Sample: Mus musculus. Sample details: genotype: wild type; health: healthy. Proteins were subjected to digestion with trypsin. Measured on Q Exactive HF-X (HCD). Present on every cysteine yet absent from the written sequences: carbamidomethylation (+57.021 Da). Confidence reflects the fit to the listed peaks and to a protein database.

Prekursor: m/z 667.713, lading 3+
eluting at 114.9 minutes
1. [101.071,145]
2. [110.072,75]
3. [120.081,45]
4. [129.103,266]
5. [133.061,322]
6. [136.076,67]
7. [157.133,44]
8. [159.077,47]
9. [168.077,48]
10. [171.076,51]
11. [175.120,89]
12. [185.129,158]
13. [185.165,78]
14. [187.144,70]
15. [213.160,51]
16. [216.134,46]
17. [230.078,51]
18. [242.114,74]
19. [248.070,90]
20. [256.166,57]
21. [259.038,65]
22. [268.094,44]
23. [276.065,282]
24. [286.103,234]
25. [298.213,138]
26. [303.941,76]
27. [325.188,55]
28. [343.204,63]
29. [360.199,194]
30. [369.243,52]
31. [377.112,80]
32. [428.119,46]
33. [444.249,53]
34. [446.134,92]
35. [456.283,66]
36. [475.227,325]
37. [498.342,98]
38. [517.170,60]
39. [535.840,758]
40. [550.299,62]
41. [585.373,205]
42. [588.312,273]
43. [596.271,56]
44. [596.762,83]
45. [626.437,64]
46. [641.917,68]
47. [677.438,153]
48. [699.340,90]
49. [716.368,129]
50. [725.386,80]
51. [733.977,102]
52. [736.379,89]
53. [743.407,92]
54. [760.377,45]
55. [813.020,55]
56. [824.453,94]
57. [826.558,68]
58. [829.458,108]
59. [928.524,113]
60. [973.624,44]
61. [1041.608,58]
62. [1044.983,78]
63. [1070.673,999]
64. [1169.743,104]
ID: DCTSALALVPFSIKPLLR, confident, 99%
Modified residues: only the fixed ones
Molecular formula: C91H153N23O25S
Intensity explained: 51%
Bonds covered: 12 of 17
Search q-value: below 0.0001
Stretches of unproven order: D1-C2, S4-A5, S12-I13, P15-L17
Identified fragments: 1070.67 y9 | 535.84 y9++ | 276.07 b2 | 585.37 y10++ | 185.13 internal-AL | 677.44 y12++ | 298.21 internal-LAL | 1169.74 y10 | 733.98 y13++ | 498.34 y4 | 446.13 b4-H2O | 248.07 a2 | 175.12 y1 | 377.11 b3 | 185.17 internal-LV-CO | 826.56 y7 | 641.92 y11++ | 626.44 y5 | 517.17 b5-H2O | 256.17 internal-ALA | 813.02 y15++ | 213.16 internal-LV | 159.08 internal-SA | 120.08 imm(F) | 973.62 y8 | 157.13 internal-AL-CO